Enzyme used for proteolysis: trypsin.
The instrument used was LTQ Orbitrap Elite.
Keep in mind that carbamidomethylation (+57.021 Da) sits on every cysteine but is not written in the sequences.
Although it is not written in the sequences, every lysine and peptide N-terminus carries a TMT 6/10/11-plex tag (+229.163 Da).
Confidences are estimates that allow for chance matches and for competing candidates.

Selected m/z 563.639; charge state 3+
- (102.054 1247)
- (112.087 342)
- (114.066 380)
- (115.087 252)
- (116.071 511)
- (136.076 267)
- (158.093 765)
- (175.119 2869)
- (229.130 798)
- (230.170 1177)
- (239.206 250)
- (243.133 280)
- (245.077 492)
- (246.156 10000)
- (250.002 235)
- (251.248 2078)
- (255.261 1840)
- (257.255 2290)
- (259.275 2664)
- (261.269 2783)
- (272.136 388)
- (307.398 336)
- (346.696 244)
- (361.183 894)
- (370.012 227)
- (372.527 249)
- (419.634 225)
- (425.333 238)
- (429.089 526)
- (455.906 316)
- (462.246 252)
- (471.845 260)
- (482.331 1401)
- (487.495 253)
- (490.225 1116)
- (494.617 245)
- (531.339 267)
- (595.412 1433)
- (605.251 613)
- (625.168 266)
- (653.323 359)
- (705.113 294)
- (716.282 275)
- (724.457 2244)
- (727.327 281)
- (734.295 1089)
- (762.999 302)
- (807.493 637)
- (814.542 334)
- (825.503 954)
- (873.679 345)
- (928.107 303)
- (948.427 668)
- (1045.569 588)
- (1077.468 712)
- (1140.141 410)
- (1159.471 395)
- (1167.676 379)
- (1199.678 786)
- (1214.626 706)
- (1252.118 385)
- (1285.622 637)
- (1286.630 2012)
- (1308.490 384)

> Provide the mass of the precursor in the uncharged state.
From (m/z − 1.00728) × 3 we get 1687.895 Da.

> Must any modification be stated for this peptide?
Yes. Modification list: deamidation on N10.

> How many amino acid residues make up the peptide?
Peptide length = 12 residues.

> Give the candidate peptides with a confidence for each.
- LRIETLEDEN[+0.9840]AR [0.99]

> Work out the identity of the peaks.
[(102.054, "immonium E"), (112.087, "immonium R-NH3"), (158.093, "y1-NH3"), (175.119, "y1"), (229.130, "y2-NH3"), (230.170, "tag ion"), (243.133, "int IE"), (245.077, "int ED"), (246.156, "y2"), (361.183, "y3"), (482.331, "b2-NH3"), (490.225, "y4"), (595.412, "b3-NH3"), (605.251, "y5"), (716.282, "y6-H2O"), (724.457, "b4-NH3"), (734.295, "y6"), (825.503, "b5-NH3"), (948.427, "y8"), (1077.468, "y9"), (1199.678, "b8")]

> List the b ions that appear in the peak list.
b8.

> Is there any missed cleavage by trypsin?
It contains 1, located after R2.

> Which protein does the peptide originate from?
Uncharacterized protein (MGAL_10B077567, A0A8B6HIW0), residues 203 to 214.

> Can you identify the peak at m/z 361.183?
You are looking at y3 at m/z 361.183, which corresponds to the last 3 residues (NAR), charge 1+.